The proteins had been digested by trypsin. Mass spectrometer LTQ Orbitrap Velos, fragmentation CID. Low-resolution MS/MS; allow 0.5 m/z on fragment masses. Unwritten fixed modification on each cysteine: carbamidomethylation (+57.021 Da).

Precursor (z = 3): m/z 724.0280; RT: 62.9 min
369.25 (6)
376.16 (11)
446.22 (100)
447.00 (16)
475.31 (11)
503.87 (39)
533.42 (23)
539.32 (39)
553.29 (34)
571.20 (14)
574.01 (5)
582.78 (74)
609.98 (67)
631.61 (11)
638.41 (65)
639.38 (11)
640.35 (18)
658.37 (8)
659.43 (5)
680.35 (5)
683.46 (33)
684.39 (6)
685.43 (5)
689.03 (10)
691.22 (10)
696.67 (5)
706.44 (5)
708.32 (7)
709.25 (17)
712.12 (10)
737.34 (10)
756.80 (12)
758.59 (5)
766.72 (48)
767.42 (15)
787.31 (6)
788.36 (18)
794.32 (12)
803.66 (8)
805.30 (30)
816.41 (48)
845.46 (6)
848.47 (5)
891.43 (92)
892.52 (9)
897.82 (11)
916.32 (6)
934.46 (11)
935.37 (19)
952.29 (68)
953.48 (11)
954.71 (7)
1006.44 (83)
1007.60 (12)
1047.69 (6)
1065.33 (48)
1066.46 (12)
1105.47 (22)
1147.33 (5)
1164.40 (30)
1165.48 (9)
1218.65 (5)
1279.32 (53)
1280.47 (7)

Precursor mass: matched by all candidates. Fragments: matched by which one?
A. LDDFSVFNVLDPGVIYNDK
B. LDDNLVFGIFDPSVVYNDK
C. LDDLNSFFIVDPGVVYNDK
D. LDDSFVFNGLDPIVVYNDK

LDDLNSFFIVDPGVVYNDK, listed as C. Matched b and y ions by option: 2 for A, 6 for B, 23 for C and 5 for D.

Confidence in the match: confident
Peak annotations:
446.22,y8^2
891.43,y8
1006.44,y9
582.78,b10^2
952.29,b8
609.98,y11^2
638.41,y5
1065.33,b9
766.72,b14^2
816.41,b15^2
503.87,y9^2
539.32,y4
553.29,y10^2
683.46,y12^2
805.30,b7
1164.40,b10
533.42,b9^2
1105.47,y10
935.37,b8-NH3
788.36,b7-NH3
640.35,b11^2 or b6-H2O
571.20,b5
794.32,y7
756.80,y13^2
1007.60,y9 iso1
1066.46,b9 iso1
376.16,y3
953.48,b8 iso1
897.82,b16^2
639.38,y5 iso1
934.46,b8-H2O
689.03,b12^2
737.34,y6
892.52,y8 iso1
1165.48,b10 iso1
658.37,b6
708.32,b13-H2O^2
787.31,b7-H2O
369.25,y6^2
848.47,y15-H2O^2
1218.65,y11
659.43,b6 iso1